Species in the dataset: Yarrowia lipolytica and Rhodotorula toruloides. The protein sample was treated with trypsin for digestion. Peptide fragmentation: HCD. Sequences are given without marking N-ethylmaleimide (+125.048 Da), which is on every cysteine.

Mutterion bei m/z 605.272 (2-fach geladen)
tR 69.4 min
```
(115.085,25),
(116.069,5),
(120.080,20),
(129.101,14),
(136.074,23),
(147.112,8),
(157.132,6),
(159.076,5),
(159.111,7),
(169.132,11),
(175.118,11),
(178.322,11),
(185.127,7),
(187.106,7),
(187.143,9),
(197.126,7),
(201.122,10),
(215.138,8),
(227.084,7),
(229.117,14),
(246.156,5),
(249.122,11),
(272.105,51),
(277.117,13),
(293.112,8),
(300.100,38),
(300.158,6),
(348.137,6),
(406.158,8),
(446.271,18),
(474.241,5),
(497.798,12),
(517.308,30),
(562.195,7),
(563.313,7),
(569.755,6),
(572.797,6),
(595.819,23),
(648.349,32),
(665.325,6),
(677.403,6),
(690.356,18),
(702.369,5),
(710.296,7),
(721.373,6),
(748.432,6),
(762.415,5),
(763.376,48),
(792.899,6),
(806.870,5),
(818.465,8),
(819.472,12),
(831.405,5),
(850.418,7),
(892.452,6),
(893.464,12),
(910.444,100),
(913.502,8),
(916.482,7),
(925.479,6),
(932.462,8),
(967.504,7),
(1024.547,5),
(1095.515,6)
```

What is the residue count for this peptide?
Length: 10 residues.

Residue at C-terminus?
R (arginine).

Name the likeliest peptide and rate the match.
ACFDMASLAR (prob. 99%)

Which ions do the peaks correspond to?
* 120.080 = immonium F
* 157.132 = LA-CO internal
* 159.076 = AS internal
* 175.118 = y(1)
* 185.127 = LA internal
* 201.122 = SL internal
* 246.156 = y(2)
* 272.105 = a(2)
* 300.100 = b(2)
* 446.271 = y(4)
* 517.308 = y(5)
* 562.195 = b(4)
* 569.755 = y(9)++
* 648.349 = y(6)
* 763.376 = y(7)
* 910.444 = y(8)

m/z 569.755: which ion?
The peak at m/z 569.755 belongs to y(9)++, i.e. the last 9 residues (CFDMASLAR), charge 2+.

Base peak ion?
m/z 910.444: y(8), the last 8 residues (FDMASLAR), charge 1+.

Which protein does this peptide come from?
Conserved oligomeric Golgi complex subunit 5 (RHTO0S_09e00320g, A0A061B3T7, Rhodotorula toruloides), residues 312 to 321; the same sequence is also encoded elsewhere (other genes: 2).

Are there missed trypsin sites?
There are none.